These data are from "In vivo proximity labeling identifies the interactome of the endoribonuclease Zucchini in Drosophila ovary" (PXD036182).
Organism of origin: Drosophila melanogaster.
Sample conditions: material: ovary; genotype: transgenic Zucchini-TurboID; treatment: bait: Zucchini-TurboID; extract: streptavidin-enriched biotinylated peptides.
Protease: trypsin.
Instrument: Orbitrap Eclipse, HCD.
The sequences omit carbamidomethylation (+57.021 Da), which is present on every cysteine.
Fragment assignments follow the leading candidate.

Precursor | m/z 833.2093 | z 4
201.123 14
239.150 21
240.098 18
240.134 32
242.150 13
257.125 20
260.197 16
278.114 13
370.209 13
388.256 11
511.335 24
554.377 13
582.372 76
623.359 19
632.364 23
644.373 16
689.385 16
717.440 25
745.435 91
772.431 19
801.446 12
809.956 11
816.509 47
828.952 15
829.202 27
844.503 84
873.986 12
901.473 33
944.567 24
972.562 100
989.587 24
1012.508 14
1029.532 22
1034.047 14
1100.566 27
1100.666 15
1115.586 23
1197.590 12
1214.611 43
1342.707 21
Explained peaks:
- y2 +LK, 260.197
- y3 +Q, 388.256
- y5 +QQ, 644.373
- y6 +Q, 772.431
- y7 +E, 901.473
- y8 +Q, 1029.532
- y9 +A, 1100.566
- y10 +N, 1214.611
- y11 +K, 1342.707
- y17++, 1034.047
- y18++ +Y, 1115.586
- b4, 511.335
- b5 +A, 582.372
- b6 +Y, 745.435
- b7 +V, 844.503
- b8 +Q, 972.562
- b9 +K, 1100.666
- b10++ +Y, 632.364
- b11++ +N, 689.385
- b13++ +LQ, 809.956
- b14++ +Q, 873.986
- y8-NH3, 1012.508
- y10-NH3, 1197.590
- b10-H2O++, 623.359
- b13-NH3++, 801.446
- a5, 554.377
- a6, 717.440
- a7, 816.509
- a8, 944.567
- precursor-NH3++++, 828.952
- internal-IQ, 242.150
- internal-QQ, 257.125
- internal-YN, 278.114
- internal-LQQ, 370.209
- precursor-NH3++++ 13C, 829.202
Candidate sequences:
1) RLIQAYVQKYNLQQLQKNAQEQQQQLK (firm)
PTMs: none
Molecular formula: C146H241N45O44
Calculated mass: 3328.8004 Da
Error: +2.3 ppm
Backbone bonds with an ion: 19 of 26
Residues whose order the peaks leave open: R1-Q4, L12-Q13, L15-Q16, L26-K27